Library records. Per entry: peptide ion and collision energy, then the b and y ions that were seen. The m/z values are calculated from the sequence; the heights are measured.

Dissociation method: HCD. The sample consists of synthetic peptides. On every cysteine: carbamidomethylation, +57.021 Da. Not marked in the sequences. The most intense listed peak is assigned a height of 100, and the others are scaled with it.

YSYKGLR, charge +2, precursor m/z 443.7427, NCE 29
175.119 18 y1
237.163 9 y4 2+
251.103 31 b2
288.203 2 y2
318.695 39 y5 2+
345.224 76 y3
362.211 96 y6 2+
473.319 76 y4
636.383 100 y5
723.415 100 y6

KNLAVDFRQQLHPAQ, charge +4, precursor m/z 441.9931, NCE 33
147.076 100 y1
218.114 7 y2
315.166 33 y3
356.229 39 b3
427.266 68 b4
484.269 6 b12 3+
508.276 3 y13 3+
540.299 10 b14 3+
562.802 14 y9 2+
600.828 8 b10 2+
620.315 18 y10 2+
641.362 17 b6
657.370 11 b11 2+
669.849 5 y11 2+
725.899 15 b12 2+

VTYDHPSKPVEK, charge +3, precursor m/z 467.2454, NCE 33
147.113 17 y1
201.123 15 b2
236.642 2 y4 2+
276.155 18 y2
375.224 4 y3
392.732 12 y7 2+
461.261 32 y8 2+
472.277 43 y4
518.775 16 y9 2+
600.306 28 y10 2+
650.830 64 y11 2+
687.404 12 y6
784.456 100 y7
921.515 5 y8
1025.505 8 b9
1036.542 6 y9